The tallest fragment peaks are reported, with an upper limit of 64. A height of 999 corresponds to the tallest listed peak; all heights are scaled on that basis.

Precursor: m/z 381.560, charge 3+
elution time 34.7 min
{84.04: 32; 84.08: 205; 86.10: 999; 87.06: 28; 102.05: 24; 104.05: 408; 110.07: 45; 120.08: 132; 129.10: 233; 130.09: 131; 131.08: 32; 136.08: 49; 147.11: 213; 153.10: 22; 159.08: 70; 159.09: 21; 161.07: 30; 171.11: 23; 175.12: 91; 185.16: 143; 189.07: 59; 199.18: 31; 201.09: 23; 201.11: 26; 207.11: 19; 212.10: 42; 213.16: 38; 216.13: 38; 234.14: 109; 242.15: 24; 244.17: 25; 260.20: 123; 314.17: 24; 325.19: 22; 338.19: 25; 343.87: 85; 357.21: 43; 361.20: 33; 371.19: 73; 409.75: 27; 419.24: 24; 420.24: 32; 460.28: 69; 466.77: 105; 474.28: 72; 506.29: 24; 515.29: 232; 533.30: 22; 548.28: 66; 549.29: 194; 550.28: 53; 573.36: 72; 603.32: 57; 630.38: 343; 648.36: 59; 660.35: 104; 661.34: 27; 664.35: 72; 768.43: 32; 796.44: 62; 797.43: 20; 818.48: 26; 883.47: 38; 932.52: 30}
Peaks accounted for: imm. K-NH3 84.08; imm. L/I 86.10; imm. N 87.06; imm. F 120.08; y1-H2O 129.10; y1-NH3 130.09; y1 147.11; y2-H2O 216.13; y2 234.14; b3 325.19; y9 3+ 343.87; y7 2+ 409.75; y8 2+ 466.77; y9-H2O 2+ 506.29; y9 2+ 515.29; y7 818.48; y8 932.52
Suggested sequence: IPNLRPAFSK (98%)
PTMs: none
Calculated monoisotopic mass: 1141.6608 Da
Share of listed intensity explained: 47%
Cleavages seen: 5 of 9
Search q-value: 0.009
Observed mass: 1141.658 Da
Stretches of unproven order: L4-F8

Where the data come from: In terms of species, the sample is from Maribacter sp. MAR_2009_72. Protease for the digest: trypsin. The fragmentation method was HCD, and the measurements were made on Q Exactive HF.